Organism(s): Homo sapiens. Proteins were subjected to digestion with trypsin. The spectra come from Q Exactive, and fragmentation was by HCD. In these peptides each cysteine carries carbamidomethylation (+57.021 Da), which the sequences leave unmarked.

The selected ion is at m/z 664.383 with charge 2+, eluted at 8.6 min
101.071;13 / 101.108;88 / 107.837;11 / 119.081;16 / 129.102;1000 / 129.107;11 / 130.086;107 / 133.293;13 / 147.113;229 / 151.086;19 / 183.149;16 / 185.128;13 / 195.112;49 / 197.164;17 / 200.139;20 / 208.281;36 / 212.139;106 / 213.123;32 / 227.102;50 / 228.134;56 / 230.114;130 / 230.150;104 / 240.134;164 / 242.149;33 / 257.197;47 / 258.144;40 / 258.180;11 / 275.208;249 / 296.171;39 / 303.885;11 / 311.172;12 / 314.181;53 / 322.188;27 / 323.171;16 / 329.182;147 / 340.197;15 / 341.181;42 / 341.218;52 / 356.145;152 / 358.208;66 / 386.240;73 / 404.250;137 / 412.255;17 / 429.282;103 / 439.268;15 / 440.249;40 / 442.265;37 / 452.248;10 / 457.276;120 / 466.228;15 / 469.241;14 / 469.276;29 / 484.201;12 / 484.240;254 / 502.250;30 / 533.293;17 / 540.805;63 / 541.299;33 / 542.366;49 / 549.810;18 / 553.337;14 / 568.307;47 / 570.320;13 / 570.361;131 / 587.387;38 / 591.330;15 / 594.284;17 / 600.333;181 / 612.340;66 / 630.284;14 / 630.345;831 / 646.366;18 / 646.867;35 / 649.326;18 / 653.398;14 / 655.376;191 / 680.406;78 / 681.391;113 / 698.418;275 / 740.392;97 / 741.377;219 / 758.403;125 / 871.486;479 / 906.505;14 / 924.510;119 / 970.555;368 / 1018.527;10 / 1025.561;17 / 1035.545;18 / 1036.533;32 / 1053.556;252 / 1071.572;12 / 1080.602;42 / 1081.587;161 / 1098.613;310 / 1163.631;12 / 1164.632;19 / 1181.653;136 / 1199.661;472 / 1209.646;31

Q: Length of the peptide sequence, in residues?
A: 11 amino acid residues.

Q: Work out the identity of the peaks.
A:
y1 147.113
y2 275.208
y3 404.250
y4 533.293
y5 630.345
y6 758.403
y7 871.486
y8 970.555
y9 1098.613
y9²⁺ 549.810
y10 1199.661
y10²⁺ 600.333
b2 230.150
b3 358.208
b4 457.276
b5 570.361
b6 698.418
b8 924.510
b9 1053.556
b10 1181.653
b10²⁺ 591.330
y1-H2O 129.102
y1-NH3 130.086
y2-H2O 257.197
y2-NH3 258.180
y3-H2O 386.240
y5-H2O 612.340
y6-H2O 740.392
y6-NH3 741.377
y9-H2O 1080.602
y9-NH3 1081.587
y9-H2O²⁺ 540.805
y9-NH3²⁺ 541.299
b2-H2O 212.139
b2-NH3 213.123
b3-H2O 340.197
b3-NH3 341.181
b4-H2O 439.268
b4-NH3 440.249
b5-NH3 553.337
b6-H2O 680.406
b6-NH3 681.391
b8-H2O 906.505
b9-H2O 1035.545
b9-NH3 1036.533
b10-H2O 1163.631
b10-NH3 1164.632
a1 101.108
a4 429.282
a5 542.366
a9 1025.561
prec-H2O²⁺ 655.376
internal-QV-CO 200.139
internal-PE 227.102
internal-QV 228.134
internal-TQ 230.114
internal-EK-H2O 240.134
internal-LQ 242.149
internal-EK 258.144
internal-TQV-H2O 311.172
internal-TQV 329.182
internal-QVL 341.218
internal-PEE 356.145
internal-TQVL 442.265
internal-QVLQ 469.276
internal-QPEE 484.201
internal-PEEK 484.240
immonium Q 101.071

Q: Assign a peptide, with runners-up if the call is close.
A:
* KTQVLQPEEKK, 99%

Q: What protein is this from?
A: Mitochondrial inner membrane m-AAA protease component AFG3L2 (AFG3L2, Q9Y4W6), residues 559 to 569.

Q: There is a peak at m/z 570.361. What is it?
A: The ion b5 gives the peak at m/z 570.361; it corresponds to the first 5 residues (KTQVL), charge 1+.

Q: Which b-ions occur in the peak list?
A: b2, b3, b4, b5, b6, b8, b9 and b10.

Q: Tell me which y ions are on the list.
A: y1, y2, y3, y4, y5, y6, y7, y8, y9 and y10.